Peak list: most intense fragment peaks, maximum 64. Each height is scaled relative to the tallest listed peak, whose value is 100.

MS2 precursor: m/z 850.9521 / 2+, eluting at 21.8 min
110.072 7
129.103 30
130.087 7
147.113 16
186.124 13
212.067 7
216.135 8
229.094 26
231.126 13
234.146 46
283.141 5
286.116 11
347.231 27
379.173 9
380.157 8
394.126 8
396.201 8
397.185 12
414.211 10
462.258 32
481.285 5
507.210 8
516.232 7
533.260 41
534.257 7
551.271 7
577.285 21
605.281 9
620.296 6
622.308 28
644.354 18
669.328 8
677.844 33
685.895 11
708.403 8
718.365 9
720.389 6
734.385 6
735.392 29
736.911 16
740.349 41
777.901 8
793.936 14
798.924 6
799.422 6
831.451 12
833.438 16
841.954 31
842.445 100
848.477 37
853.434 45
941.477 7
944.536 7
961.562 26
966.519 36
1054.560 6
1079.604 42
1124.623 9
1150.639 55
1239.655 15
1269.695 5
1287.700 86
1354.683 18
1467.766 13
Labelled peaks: 110.072 H immonium | 129.103 y1-H2O | 130.087 y1-NH3 | 147.113 y1 | 186.124 int. GK | 212.067 b2-NH3 | 216.135 y2-H2O | 229.094 b2 | 234.146 y2 | 286.116 b3 | 347.231 y3 | 394.126 int. YDD | 396.201 b4-H2O | 397.185 b4-NH3 | 414.211 b4 | 462.258 y4 | 481.285 b9++ | 507.210 int. IYDD | 533.260 b5-H2O | 551.271 b5 | 577.285 y5 | 605.281 b6-NH3 | 622.308 b6 | 644.354 y11++ | 669.328 b12-NH3++ | 677.844 b12++ | 708.403 y12++ | 718.365 b7-NH3 | 734.385 b13++ | 735.392 b7 | 736.911 y13++ | 740.349 y6 | 777.901 b14++ | 793.936 y14++ | 831.451 b8-NH3 | 841.954 p-H2O++ | 842.445 p-NH3++ | 848.477 b8 | 853.434 y7 | 944.536 b9-NH3 | 961.562 b9 | 966.519 y8 | 1079.604 y9 | 1124.623 b10 | 1150.639 y10 | 1239.655 b11 | 1269.695 y11-H2O | 1287.700 y11 | 1354.683 b12 | 1467.766 b13
Candidates, best first: {"NNGKHALIIYDDLSK": 0.90}
Modified residues: none
Chemical formula: C75H121N21O24
Calculated monoisotopic mass: 1699.8893 Da
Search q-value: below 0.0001
From protein: ATP synthase subunit alpha (atpA, Q72E02)
Organism: Nitratidesulfovibrio vulgaris
Precursor neutral mass: 1699.890 Da
Residues the ladder does not order: none

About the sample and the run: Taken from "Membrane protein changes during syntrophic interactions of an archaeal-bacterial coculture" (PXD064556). Species in the dataset: Nitratidesulfovibrio vulgaris str. Hildenborough and Methanococcus maripaludis S2. Sample details: material: whole cells; medium: CCMA medium, anaerobic, 37 °C; time: stationary phase. Digestion was done with trypsin. Mass spectrometer: Orbitrap Exploris 480. Fragmentation method: HCD.